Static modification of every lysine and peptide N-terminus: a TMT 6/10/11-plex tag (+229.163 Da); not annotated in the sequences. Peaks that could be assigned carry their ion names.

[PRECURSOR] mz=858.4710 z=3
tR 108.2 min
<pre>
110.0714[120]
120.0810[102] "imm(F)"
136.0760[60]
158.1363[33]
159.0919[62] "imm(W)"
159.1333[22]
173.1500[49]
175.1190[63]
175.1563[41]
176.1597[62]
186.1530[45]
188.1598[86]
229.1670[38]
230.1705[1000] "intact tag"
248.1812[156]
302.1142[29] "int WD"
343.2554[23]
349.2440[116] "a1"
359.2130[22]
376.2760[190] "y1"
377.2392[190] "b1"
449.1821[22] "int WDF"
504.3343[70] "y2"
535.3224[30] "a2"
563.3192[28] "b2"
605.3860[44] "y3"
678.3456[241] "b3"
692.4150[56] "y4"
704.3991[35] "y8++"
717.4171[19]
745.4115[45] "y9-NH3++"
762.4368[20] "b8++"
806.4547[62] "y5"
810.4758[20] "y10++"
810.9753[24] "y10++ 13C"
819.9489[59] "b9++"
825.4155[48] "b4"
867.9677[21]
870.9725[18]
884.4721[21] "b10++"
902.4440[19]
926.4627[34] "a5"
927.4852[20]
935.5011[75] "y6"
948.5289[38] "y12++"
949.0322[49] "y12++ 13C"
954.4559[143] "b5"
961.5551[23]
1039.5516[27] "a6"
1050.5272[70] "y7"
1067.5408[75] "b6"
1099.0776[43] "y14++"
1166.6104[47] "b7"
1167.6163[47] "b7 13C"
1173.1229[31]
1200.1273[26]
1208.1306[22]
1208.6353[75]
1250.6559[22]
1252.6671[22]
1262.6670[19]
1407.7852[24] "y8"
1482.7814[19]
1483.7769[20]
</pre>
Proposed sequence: FWDFELVKDENSTQK
Confidence: firm
PTMs: only the fixed ones | Molecular formula: C110[13C]12H184N23[15N]3O34 | Theoretical neutral mass: 2572.3782 Da | Error: +5.0 ppm | Intensity explained: 73% | Bond coverage: 14 of 14 | Protein match: WD repeat-containing protein 3 (WDR3, Q9UNX4) | Position in protein: 522-536 | Species: Homo sapiens

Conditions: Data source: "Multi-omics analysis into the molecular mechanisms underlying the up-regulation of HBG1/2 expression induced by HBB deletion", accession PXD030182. In terms of species, the sample is from Homo sapiens. Sample conditions: strain: HUDEP2; material: cells; mixed conditions: wild type and HBB knockout. Proteolytic enzyme: trypsin. Instrument: LTQ Orbitrap (fragmentation by HCD).